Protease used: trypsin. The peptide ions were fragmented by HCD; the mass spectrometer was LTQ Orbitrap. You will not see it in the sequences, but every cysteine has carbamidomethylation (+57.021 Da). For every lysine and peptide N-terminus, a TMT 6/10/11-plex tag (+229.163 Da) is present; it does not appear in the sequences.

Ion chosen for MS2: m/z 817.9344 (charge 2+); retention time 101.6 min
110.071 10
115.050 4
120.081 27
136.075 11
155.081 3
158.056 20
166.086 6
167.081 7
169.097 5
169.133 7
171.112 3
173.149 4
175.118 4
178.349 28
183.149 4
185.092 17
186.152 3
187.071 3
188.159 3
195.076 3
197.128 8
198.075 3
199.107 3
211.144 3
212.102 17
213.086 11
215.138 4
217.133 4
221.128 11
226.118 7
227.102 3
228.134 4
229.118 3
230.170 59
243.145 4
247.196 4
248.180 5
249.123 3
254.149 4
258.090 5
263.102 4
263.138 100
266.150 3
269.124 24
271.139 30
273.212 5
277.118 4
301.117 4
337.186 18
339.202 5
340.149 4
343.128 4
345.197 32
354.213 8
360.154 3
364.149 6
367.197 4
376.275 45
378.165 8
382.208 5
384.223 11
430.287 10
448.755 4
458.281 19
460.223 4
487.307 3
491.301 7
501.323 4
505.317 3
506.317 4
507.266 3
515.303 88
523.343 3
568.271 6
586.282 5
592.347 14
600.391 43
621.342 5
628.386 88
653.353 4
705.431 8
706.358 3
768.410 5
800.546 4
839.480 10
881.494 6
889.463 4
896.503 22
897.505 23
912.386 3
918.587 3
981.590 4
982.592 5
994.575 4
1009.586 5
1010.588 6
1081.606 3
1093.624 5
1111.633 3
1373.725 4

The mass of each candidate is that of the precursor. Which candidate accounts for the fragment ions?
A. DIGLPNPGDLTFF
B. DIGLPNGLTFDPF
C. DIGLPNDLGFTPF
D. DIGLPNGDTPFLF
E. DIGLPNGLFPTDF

Option B: DIGLPNGLTFDPF. Ion types: b and y; matched: 6 for A, 10 for B, 8 for C, 7 for D and 8 for E.

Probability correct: 99%
Annotation:
y(2) 263.138
b(4) 628.386
b(3) 515.303
tag ion 230.170
a(4) 600.391
b(1) 345.197
immonium F 120.081
internal-PNG 269.124
b(7) iso1 897.505
b(7) 896.503
b(2) 458.281
a(2) 430.287
b(6) 839.480
y(3) 378.165
internal-TFD 364.149
b(8) iso1 1010.588
y(1) 166.086
b(8) 1009.586
internal-GLPN 382.208
a(8) iso1 982.592
a(8) 981.590
a(3) 487.307
y(3)-18 360.154